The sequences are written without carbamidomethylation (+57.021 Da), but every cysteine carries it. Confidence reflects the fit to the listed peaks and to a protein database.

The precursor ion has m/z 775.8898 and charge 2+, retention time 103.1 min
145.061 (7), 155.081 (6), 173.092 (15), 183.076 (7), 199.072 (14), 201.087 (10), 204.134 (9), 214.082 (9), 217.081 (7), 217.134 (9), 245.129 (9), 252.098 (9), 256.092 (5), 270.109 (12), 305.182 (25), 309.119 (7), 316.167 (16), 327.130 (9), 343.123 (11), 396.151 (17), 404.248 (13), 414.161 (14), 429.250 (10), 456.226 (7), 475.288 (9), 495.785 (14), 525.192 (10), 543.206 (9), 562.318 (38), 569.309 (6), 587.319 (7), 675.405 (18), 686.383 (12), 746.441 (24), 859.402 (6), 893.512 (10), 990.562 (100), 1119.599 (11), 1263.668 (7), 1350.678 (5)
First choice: EASGSEPFAISAVTGK, probability 99%
Elemental formula: C67H107N17O25
Monoisotopic mass: 1549.7624 Da
Precursor error: +1.7 ppm
Intensity explained: 81%
Taxon: Bdellovibrio bacteriovorus
Neutral mass: 1549.765 Da
Assigned peaks: internal SG (145.061), a2 (173.092), b2-H2O (183.076), internal SE-H2O (199.072), b2 (201.087), y2 (204.134), internal SE (217.081), internal PF-CO (217.134), internal PF (245.129), b3-H2O (270.109), y3 (305.182), internal PFA (316.167), b4-H2O (327.130), y4 (404.248), b5-H2O (414.161), internal PFAI (429.250), y5 (475.288), y10(2+) (495.785), b6-H2O (543.206), y6 (562.318), internal PFAISA (587.319), y7 (675.405), y8 (746.441), y9 (893.512), y10 (990.562), y11 (1119.599), y13 (1263.668), y14 (1350.678)

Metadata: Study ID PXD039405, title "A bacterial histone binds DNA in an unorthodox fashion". Conditions of this sample: organism: Bdellovibrio bacteriovorus; material: cells; extract: whole cell extract; method: Q Exactive, HCD, 120 min gradient. Peptides were generated by digestion with trypsin. Ions fragmented via HCD.